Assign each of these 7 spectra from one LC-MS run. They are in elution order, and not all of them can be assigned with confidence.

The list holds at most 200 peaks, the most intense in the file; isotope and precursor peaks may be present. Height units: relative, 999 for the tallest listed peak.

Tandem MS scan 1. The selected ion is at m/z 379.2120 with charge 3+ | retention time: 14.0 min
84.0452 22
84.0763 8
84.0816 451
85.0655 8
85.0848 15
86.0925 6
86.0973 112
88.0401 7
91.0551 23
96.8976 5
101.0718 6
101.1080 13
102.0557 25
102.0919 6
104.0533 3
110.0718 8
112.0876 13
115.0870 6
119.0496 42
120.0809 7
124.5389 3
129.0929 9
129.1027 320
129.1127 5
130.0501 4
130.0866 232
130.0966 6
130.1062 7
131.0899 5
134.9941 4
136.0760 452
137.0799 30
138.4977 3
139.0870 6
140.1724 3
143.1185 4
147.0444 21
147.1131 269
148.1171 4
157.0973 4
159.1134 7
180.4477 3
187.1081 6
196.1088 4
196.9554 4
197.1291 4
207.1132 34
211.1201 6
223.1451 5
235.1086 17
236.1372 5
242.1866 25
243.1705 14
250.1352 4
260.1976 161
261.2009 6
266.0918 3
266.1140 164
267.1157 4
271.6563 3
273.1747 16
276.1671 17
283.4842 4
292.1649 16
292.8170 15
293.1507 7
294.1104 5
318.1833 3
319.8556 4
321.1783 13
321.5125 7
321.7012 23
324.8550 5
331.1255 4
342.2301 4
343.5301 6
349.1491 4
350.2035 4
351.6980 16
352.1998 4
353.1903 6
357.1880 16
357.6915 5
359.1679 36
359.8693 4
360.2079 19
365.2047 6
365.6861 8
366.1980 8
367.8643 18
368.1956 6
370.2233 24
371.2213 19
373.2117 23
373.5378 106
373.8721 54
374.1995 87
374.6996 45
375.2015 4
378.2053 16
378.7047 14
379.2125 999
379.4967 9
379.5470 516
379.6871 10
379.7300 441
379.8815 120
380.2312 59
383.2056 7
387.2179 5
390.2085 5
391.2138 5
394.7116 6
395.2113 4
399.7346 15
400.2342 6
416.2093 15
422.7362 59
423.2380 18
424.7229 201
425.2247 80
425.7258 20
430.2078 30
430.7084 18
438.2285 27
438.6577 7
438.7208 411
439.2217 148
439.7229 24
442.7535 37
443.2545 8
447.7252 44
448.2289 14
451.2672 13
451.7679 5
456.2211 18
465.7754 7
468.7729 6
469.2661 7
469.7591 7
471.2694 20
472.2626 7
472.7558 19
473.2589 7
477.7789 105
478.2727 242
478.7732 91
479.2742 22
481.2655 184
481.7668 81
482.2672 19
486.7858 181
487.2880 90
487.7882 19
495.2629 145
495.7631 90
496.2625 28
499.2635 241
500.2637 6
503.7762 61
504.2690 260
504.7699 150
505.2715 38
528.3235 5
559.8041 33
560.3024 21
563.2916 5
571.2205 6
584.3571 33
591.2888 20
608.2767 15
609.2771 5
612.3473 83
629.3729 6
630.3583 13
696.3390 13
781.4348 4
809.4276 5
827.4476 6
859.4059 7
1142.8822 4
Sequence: no reliable match
Measured neutral mass: 1134.614 Da

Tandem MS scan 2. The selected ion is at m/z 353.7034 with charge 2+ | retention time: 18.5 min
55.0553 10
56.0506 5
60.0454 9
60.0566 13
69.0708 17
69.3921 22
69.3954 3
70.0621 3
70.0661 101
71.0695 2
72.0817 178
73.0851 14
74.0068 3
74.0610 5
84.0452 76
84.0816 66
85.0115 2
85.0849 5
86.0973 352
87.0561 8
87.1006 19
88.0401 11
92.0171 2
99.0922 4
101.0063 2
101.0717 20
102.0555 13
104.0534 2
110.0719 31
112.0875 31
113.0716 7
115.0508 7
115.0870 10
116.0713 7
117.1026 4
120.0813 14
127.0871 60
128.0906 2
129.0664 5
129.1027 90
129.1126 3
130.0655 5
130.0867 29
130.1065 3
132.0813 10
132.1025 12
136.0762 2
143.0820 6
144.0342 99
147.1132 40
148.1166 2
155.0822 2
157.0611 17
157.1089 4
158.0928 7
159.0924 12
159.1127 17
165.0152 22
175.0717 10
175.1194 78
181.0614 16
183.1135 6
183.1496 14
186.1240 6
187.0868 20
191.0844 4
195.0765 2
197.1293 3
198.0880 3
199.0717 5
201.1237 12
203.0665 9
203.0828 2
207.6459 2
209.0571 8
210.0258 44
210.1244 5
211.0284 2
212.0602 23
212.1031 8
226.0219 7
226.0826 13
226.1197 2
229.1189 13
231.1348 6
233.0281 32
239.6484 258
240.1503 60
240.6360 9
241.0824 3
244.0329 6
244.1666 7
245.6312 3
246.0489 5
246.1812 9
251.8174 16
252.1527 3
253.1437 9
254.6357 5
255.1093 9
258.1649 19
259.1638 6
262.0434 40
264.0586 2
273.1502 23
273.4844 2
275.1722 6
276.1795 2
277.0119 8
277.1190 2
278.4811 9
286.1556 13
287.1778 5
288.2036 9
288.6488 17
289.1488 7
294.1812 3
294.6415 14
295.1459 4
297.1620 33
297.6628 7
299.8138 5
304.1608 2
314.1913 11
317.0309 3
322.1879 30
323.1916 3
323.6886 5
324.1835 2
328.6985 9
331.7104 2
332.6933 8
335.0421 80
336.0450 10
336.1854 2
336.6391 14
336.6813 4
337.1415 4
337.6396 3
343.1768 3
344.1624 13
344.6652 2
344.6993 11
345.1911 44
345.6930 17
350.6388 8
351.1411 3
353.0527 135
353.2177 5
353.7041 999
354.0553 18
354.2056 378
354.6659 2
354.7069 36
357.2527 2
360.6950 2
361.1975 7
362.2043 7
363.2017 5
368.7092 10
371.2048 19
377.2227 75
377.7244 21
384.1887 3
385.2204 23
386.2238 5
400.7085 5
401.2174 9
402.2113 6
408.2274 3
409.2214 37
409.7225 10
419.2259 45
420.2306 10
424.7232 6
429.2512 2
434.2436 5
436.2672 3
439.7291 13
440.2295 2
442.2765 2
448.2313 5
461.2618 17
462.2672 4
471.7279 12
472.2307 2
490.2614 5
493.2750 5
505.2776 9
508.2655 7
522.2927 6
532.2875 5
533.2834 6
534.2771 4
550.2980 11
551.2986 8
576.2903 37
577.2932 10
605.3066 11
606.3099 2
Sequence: unidentified
Measured neutral mass: 705.392 Da

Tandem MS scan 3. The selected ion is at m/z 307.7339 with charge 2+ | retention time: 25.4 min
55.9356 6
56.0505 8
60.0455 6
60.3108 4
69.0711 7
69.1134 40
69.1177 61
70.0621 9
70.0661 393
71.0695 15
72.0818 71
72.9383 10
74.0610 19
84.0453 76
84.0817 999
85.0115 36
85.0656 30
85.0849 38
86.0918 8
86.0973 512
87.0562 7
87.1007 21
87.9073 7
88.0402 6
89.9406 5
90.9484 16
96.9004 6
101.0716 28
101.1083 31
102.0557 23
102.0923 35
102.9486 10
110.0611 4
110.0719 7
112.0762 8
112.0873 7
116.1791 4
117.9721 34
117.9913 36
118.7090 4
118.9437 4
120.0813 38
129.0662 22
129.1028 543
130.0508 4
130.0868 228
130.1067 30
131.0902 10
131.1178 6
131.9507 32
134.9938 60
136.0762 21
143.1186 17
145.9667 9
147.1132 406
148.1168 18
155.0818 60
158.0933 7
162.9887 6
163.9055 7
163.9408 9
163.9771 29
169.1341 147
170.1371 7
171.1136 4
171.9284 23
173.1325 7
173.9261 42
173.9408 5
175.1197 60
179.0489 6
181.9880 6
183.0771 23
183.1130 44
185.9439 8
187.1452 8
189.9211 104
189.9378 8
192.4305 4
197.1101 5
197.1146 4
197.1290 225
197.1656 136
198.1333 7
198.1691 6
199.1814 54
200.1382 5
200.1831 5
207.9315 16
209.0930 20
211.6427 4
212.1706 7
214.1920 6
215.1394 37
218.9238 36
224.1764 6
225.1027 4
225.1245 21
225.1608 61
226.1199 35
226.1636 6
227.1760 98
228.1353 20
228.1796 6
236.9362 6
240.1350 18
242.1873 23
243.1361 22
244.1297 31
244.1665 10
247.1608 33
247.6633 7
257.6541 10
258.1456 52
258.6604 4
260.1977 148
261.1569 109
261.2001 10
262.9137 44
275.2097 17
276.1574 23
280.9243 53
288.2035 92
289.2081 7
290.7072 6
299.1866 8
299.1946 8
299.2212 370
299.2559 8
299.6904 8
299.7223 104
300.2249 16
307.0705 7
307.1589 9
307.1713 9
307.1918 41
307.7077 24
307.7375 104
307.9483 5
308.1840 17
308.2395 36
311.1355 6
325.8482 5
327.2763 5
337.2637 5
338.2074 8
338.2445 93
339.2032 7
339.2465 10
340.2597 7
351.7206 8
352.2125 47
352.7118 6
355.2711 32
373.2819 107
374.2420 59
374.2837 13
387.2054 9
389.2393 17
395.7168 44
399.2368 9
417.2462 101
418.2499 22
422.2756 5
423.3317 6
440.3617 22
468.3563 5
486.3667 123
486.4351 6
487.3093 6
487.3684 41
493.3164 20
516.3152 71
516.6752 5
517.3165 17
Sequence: unassigned
Measured neutral mass: 613.453 Da

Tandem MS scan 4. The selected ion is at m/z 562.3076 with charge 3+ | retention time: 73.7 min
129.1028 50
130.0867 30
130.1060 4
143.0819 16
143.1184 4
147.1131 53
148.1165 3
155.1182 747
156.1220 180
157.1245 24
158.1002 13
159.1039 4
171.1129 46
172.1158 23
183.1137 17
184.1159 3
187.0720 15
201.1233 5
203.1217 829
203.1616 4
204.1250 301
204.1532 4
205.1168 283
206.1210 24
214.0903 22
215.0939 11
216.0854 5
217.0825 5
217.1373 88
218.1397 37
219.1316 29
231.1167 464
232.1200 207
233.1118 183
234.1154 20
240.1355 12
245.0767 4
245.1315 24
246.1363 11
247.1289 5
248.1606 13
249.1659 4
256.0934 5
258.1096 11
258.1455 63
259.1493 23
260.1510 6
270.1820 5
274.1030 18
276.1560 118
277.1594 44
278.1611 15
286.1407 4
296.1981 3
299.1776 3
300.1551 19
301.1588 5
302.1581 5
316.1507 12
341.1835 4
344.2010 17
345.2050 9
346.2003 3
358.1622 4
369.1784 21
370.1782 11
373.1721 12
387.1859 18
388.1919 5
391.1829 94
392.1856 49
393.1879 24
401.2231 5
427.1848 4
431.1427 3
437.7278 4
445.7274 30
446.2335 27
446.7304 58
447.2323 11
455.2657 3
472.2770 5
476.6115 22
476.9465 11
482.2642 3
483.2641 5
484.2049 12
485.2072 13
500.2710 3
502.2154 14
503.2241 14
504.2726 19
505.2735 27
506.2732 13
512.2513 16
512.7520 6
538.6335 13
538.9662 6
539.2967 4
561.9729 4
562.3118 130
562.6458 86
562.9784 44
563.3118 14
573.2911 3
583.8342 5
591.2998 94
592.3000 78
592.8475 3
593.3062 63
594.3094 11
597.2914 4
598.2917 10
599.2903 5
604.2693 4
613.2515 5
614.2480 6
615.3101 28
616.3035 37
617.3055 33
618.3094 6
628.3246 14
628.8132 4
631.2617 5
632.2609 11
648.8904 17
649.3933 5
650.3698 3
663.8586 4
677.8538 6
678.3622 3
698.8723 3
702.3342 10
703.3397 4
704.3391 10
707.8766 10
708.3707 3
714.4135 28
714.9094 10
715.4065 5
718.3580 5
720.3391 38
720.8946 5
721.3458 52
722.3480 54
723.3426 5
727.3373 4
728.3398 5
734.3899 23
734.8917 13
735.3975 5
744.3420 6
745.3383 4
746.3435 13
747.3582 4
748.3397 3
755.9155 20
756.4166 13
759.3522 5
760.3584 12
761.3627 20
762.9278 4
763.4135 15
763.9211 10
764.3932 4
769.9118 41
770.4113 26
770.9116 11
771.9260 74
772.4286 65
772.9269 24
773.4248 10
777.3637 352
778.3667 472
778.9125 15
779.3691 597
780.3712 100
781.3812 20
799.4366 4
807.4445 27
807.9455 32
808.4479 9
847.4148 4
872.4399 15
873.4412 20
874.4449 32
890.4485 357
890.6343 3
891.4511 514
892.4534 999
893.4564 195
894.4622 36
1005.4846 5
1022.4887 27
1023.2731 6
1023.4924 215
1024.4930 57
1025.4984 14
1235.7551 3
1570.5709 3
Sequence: AADMLSGPRRAEVLAK
How sure: tentative
Measured neutral mass: 1683.901 Da
Fragment matches: 147.11 y(1), 648.89 y(12)++, 714.41 y(13)++, 476.61 y(13)+++, 771.93 y(14)++, 807.44 y(15)++, 538.63 y(15)+++, 143.08 b(2), 258.11 b(3), 677.85 b(13)++, 734.39 b(14)++, 769.91 b(15)++, 129.10 y(1)-H2O, 130.09 y(1)-NH3, 201.12 y(2)-NH3, 583.83 y(11)-NH3++, 762.93 y(14)-H2O++, 763.41 y(14)-NH3++, 562.31 parent+++, 130.11 y(1)-H2O isotope, 148.12 y(1) isotope, 476.95 y(13)+++ isotope, 538.97 y(15)+++ isotope, 539.30 y(15)+++ 2nd isotope, 562.65 parent+++ isotope, 562.98 parent+++ 2nd isotope, 563.31 parent+++ 3rd isotope, 649.39 y(12)++ isotope, 714.91 y(13)++ isotope, 715.41 y(13)++ 2nd isotope, 734.89 b(14)++ isotope, 735.40 b(14)++ 2nd isotope, 763.92 y(14)-NH3++ isotope, 770.41 b(15)++ isotope, 770.91 b(15)++ 2nd isotope, 772.43 y(14)++ isotope, 772.93 y(14)++ 2nd isotope, 773.42 y(14)++ 3rd isotope, 807.95 y(15)++ isotope, 808.45 y(15)++ 2nd isotope
Probably mixed in: VMIGESIDEK [z=2] - 231.12 b(2), 276.16 y(2), 344.20 b(3), 391.18 y(3), 401.22 b(4), 591.30 y(5), 720.34 y(6), 777.36 y(7), 890.45 y(8)

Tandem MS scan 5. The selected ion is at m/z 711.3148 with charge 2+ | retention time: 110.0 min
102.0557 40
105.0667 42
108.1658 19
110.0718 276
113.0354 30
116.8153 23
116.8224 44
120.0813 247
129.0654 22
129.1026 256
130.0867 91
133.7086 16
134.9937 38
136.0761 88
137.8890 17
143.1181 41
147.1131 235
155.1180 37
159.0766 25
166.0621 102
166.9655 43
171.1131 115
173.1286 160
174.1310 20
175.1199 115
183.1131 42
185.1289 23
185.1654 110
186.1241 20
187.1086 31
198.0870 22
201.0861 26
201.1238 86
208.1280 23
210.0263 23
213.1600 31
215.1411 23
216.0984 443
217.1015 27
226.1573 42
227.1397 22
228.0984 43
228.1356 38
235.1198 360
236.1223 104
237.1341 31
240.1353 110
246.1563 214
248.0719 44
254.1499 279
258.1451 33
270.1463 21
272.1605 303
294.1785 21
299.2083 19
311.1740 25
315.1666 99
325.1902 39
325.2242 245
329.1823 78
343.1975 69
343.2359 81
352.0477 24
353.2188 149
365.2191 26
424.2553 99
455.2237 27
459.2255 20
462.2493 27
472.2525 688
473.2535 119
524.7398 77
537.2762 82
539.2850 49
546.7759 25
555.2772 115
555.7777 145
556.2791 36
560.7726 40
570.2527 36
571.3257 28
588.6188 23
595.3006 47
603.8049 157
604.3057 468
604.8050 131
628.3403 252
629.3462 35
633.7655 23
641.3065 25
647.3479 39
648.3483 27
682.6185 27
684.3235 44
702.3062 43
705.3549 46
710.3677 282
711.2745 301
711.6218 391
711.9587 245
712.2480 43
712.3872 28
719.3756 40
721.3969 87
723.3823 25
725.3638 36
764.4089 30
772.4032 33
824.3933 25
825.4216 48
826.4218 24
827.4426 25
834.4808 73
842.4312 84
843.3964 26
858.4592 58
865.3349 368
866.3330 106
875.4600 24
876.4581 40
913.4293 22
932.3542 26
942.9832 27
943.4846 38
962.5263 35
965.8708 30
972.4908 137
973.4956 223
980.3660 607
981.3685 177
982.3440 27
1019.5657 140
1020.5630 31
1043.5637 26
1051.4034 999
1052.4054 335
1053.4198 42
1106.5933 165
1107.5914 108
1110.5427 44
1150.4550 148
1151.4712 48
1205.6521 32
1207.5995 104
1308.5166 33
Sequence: unidentified
Measured neutral mass: 1420.615 Da

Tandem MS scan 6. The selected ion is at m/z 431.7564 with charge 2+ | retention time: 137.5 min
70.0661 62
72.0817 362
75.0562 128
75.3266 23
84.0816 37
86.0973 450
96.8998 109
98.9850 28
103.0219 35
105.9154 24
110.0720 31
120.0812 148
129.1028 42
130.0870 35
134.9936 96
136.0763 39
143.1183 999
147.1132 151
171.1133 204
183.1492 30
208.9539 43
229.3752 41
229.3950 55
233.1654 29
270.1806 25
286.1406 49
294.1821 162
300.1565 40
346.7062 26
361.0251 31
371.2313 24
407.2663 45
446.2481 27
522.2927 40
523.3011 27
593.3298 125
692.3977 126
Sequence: GLVGIEFK
How sure: tentative
Measured neutral mass: 861.498 Da
Fragment matches: 147.11 y(1), 294.18 y(2), 593.33 y(5), 692.40 y(6), 346.71 y(6)++, 171.11 b(2), 270.18 b(3), 129.10 y(1)-H2O, 130.09 y(1)-NH3, 143.12 a(2), 300.16 int GIE, 72.08 imm V, 84.08 imm K-NH3, 86.10 imm L/I, 120.08 imm F

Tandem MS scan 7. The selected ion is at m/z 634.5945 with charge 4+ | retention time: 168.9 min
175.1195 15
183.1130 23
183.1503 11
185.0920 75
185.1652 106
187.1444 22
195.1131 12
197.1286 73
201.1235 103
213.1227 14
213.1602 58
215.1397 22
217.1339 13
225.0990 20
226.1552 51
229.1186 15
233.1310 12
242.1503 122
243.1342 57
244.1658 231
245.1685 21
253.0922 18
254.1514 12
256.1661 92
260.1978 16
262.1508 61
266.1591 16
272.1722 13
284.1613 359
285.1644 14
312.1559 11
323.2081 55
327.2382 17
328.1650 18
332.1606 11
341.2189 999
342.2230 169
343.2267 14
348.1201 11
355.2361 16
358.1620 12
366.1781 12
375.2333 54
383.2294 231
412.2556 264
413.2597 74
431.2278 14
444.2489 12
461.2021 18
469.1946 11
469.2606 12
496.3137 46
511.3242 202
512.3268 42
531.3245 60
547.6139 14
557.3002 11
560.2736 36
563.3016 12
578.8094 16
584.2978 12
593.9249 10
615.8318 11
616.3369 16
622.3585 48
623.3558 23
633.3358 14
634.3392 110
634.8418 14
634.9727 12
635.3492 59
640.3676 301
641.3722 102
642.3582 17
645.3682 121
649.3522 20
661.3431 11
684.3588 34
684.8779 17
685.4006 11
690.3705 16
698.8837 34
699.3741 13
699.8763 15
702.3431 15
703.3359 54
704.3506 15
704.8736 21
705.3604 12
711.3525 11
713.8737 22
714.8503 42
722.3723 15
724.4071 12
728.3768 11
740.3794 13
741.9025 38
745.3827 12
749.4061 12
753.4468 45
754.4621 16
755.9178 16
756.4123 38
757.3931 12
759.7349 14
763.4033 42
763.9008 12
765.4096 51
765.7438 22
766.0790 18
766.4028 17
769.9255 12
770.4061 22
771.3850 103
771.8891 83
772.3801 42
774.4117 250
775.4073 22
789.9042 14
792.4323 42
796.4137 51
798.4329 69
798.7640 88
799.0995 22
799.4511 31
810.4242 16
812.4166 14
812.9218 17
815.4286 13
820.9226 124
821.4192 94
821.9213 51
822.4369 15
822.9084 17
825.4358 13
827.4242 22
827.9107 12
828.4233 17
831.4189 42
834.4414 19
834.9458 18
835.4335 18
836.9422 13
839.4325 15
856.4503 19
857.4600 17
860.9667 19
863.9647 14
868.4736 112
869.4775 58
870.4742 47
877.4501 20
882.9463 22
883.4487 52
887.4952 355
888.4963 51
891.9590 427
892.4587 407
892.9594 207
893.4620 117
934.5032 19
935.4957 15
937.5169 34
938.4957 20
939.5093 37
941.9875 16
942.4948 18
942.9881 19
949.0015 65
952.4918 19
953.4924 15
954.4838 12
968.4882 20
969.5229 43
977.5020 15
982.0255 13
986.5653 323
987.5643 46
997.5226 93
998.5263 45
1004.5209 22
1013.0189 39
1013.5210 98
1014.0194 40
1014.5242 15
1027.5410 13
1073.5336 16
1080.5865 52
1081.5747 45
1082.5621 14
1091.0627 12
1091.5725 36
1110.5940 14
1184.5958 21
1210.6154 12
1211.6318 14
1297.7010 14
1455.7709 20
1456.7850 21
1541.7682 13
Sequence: unknown
Measured neutral mass: 2534.349 Da

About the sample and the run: The sample analysed here came from Mus musculus. The study asks how the mRNA-binding protein CLUH organises mitochondrial metabolism in liver cells in response to nutrients. Label-free proteomics compared primary hepatocytes from liver-specific Cluh knockout mice and wild-type littermates, under basal glucose-rich medium and after 2 h of HBSS starvation. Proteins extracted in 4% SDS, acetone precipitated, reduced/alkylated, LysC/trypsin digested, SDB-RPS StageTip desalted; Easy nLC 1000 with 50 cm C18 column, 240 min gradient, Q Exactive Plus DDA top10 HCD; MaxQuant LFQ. Recorded for this sample: material: primary hepatocytes; genotype: liver-specific Cluh knockout. Digestion enzyme: trypsin. Spectra were acquired by HCD fragmentation.